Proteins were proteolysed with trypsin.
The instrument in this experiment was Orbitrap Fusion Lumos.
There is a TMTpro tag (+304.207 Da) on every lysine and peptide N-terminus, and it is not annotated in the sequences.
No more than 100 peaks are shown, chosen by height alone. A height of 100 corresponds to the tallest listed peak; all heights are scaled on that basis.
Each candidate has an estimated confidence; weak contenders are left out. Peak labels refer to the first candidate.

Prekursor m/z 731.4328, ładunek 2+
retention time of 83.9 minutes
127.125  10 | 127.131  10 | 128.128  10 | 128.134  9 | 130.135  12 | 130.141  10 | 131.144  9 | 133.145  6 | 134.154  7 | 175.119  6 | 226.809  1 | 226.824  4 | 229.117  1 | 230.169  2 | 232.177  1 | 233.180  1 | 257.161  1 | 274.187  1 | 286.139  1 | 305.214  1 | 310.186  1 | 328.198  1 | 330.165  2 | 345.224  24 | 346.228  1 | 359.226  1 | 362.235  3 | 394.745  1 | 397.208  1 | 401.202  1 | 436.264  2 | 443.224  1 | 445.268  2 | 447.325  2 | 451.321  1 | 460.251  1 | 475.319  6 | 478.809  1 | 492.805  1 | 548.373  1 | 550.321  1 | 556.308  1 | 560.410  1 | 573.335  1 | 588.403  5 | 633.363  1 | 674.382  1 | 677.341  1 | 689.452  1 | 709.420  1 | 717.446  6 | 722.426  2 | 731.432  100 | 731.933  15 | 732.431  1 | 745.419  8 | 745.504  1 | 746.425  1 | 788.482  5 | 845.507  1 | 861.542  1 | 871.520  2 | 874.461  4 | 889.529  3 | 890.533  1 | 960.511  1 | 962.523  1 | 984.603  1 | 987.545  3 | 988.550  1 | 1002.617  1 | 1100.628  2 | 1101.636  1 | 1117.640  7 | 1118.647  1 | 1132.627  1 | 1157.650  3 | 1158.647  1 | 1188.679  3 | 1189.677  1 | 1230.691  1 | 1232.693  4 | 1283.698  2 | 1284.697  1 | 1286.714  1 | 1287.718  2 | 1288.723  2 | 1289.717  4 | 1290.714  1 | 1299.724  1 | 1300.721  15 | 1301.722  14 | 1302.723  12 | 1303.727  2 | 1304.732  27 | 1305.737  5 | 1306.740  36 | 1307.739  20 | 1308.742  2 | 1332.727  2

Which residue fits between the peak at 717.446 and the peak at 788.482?
Taking the difference yields 71.036, in agreement with alanine (A), residue mass 71.037.

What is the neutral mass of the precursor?
1460.851 Da. Working: subtract the proton mass 1.00728 from the m/z, then multiply by 2.

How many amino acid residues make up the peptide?
Length: 11 residues.

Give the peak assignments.
175.119 [y1], 274.187 [y2], 345.224 [y3], 460.251 [y4], 573.335 [y5], 674.382 [y6], 745.419 [y7], 874.461 [y8], 987.545 [y9], 1100.628 [y10], 362.235 [b1], 475.319 [b2], 588.403 [b3], 717.446 [b4], 788.482 [b5], 889.529 [b6], 1002.617 [b7], 1117.640 [b8], 1188.679 [b9], 257.161 [y2-NH3], 328.198 [y3-NH3], 443.224 [y4-NH3], 556.308 [y5-NH3], 871.520 [b6-H2O], 984.603 [b7-H2O], 447.325 [a2], 560.410 [a3], 689.452 [a4], 722.426 [precursor-H2O++], 731.432 [precursor++], 229.117 [internal LD], 286.139 [internal DAV], 330.165 [internal TLD], 401.202 [internal ATLD], 305.214 [whole tag], 127.125 [reporter], 127.131 [reporter], 128.128 [reporter], 128.134 [reporter], 130.135 [reporter], 130.141 [reporter], 131.144 [reporter], 133.145 [reporter], 134.154 [reporter], 346.228 [y3 isotope], 731.933 [precursor++ isotope], 732.431 [precursor++ 2nd isotope], 746.425 [y7 isotope], 890.533 [b6 isotope], 988.550 [y9 isotope], 1101.636 [y10 isotope], 1118.647 [b8 isotope], 1189.677 [b9 isotope]

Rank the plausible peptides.
GLIEATLDAVR 0.99

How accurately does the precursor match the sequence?
Since the calculated m/z is 731.4334, the error works out to -0.9 ppm.